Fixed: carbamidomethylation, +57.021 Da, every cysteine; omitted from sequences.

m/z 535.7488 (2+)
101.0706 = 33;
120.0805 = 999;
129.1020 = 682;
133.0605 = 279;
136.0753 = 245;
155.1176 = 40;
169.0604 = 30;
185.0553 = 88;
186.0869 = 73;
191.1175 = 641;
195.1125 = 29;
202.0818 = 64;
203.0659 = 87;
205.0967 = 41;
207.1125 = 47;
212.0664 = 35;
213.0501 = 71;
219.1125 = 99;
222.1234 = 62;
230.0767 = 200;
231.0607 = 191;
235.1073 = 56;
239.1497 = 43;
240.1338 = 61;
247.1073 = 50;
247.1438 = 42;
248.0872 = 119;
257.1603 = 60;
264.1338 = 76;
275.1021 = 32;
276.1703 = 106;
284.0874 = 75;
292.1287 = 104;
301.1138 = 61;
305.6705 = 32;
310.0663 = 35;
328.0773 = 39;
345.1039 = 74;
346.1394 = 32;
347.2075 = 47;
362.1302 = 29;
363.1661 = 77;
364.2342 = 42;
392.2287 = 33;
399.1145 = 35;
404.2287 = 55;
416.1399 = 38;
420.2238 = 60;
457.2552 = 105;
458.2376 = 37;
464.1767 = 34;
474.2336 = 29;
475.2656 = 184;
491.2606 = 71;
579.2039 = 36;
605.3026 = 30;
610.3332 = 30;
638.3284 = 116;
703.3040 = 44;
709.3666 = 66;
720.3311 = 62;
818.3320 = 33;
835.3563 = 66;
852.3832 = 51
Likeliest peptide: AFKQYANDN (confidence 0.99)
Modified residues: none; Share of listed intensity explained: 70%; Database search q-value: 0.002; Organism: Streptococcus sp.; Order taken from the database: A1-F2
Peaks accounted for:
101.0706 = 33 imm Q;
120.0805 = 999 imm F;
129.1020 = 682 unknown;
133.0605 = 279 y1;
136.0753 = 245 imm Y;
155.1176 = 40 unknown;
169.0604 = 30 unknown;
185.0553 = 88 unknown;
186.0869 = 73 internal AN;
191.1175 = 641 a2;
195.1125 = 29 unknown;
202.0818 = 64 unknown;
203.0659 = 87 unknown;
205.0967 = 41 unknown;
207.1125 = 47 internal YA-CO;
212.0664 = 35 unknown;
213.0501 = 71 unknown;
219.1125 = 99 b2;
222.1234 = 62 unknown;
230.0767 = 200 y2-H2O;
231.0607 = 191 y2-NH3;
235.1073 = 56 internal YA;
239.1497 = 43 unknown;
240.1338 = 61 unknown;
247.1073 = 50 unknown;
247.1438 = 42 unknown;
248.0872 = 119 y2;
257.1603 = 60 internal KQ;
264.1338 = 76 internal QY-CO;
275.1021 = 32 unknown;
276.1703 = 106 internal FK;
284.0874 = 75 unknown;
292.1287 = 104 internal QY;
301.1138 = 61 internal AND;
305.6705 = 32 unknown;
310.0663 = 35 unknown;
328.0773 = 39 unknown;
345.1039 = 74 y3-NH3;
346.1394 = 32 unknown;
347.2075 = 47 b3;
362.1302 = 29 y3;
363.1661 = 77 internal QYA;
364.2342 = 42 unknown;
392.2287 = 33 unknown;
399.1145 = 35 unknown;
404.2287 = 55 internal FKQ;
416.1399 = 38 y4-NH3;
420.2238 = 60 internal KQY;
457.2552 = 105 b4-H2O;
458.2376 = 37 b4-NH3;
464.1767 = 34 internal YAND;
474.2336 = 29 unknown;
475.2656 = 184 b4;
491.2606 = 71 internal KQYA;
579.2039 = 36 y5-NH3;
605.3026 = 30 unknown;
610.3332 = 30 a5;
638.3284 = 116 b5;
703.3040 = 44 unknown;
709.3666 = 66 b6;
720.3311 = 62 unknown;
818.3320 = 33 unknown;
835.3563 = 66 y7-NH3;
852.3832 = 51 y7

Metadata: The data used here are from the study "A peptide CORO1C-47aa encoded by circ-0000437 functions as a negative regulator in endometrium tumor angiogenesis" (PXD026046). Material from Homo sapiens was analysed. The sample: strain: HEC-1-B; material: cells; treatment: anti-HA immunoprecipitation. Digestion enzyme: trypsin. The measurements used LTQ Orbitrap Elite as the mass spectrometer and HCD for fragmentation.